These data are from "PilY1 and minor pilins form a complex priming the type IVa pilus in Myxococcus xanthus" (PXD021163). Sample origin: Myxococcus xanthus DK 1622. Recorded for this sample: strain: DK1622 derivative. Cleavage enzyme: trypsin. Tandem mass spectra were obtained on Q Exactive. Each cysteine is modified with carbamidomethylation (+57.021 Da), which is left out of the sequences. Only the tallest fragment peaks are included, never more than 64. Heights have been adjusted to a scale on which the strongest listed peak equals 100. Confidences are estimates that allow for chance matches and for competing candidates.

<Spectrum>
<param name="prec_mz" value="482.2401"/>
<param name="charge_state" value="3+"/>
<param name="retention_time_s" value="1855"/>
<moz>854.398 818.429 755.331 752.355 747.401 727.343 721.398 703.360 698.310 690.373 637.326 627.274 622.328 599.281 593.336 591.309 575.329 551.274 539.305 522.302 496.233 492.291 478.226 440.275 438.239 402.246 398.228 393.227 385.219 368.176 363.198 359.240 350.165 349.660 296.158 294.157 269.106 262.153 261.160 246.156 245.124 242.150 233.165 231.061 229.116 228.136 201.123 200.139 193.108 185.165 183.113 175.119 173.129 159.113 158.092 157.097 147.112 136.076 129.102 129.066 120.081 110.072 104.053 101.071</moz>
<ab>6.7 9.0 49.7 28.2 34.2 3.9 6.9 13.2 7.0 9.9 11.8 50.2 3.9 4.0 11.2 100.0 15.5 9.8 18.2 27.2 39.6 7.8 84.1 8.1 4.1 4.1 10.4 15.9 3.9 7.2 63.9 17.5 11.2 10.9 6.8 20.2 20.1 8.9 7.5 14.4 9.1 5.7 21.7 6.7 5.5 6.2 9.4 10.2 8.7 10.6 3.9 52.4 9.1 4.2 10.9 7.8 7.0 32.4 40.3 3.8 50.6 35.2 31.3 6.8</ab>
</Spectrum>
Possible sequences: {"HMVAGMAGVLDTSR": 0.99}
Modifications: none; Elemental formula: C59H101N19O19S2; Theoretical neutral mass: 1443.6963 Da; Precursor error: +1.5 ppm; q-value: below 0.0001; Protein: Malate dehydrogenase (mdh, Q6ZZC6); Position in protein: 144-157; Precursor neutral mass: 1443.698 Da; Order taken from the database: H1-M2, A4-G5
Labelled peaks: 175.12 [y1], 262.15 [y2], 363.20 [y3], 478.23 [y4], 591.31 [y5], 296.16 [y5^2], 690.37 [y6], 747.40 [y7], 818.43 [y8], 269.11 [b2], 368.18 [b3], 496.23 [b5], 627.27 [b6], 698.31 [b7], 349.66 [b7^2], 755.33 [b8], 854.40 [b9], 158.09 [y1-NH3], 245.12 [y2-NH3], 350.17 [b3-H2O], 599.28 [a6], 101.07 [int. AG-CO], 129.07 [int. AG], 129.10 [int. GV-CO], 157.10 [int. GV], 201.12 [int. LD-CO], 228.14 [int. VAG], 229.12 [int. LD], 104.05 [imm(M)], 110.07 [imm(H)]